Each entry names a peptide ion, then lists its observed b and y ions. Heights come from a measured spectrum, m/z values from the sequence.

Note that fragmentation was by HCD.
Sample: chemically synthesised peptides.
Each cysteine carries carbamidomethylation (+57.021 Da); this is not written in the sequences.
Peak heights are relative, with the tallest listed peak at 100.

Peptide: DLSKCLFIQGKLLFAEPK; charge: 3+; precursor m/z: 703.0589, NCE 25
244.166 -> 67 [y2]
702.389 -> 100 [b12++]
832.466 -> 33 [y14++]
932.505 -> 67 [b16++]
940.029 -> 33 [y16++]

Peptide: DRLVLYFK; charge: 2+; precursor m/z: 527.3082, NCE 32
147.113 -> 50 [y1]
272.135 -> 3 [b2]
294.181 -> 47 [y2]
385.219 -> 2 [b3]
457.245 -> 10 [y3]
469.795 -> 25 [y7++]
484.288 -> 13 [b4]
570.329 -> 5 [y4]
597.372 -> 54 [b5]
669.397 -> 2 [y5]
760.435 -> 100 [b6]
782.481 -> 3 [y6]
907.504 -> 38 [b7]

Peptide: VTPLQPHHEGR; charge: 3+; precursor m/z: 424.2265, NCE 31
175.119 -> 2 [y1]
201.123 -> 26 [b2]
232.140 -> 11 [y2]
249.625 -> 12 [y4++]
318.154 -> 13 [y5++]
361.183 -> 10 [y3]
366.680 -> 34 [y6++]
430.710 -> 8 [y7++]
487.252 -> 18 [y8++]
498.242 -> 17 [y4]
535.778 -> 47 [y9++]
586.302 -> 4 [y10++]
635.301 -> 9 [y5]
732.354 -> 100 [y6]
860.412 -> 9 [y7]
973.496 -> 5 [y8]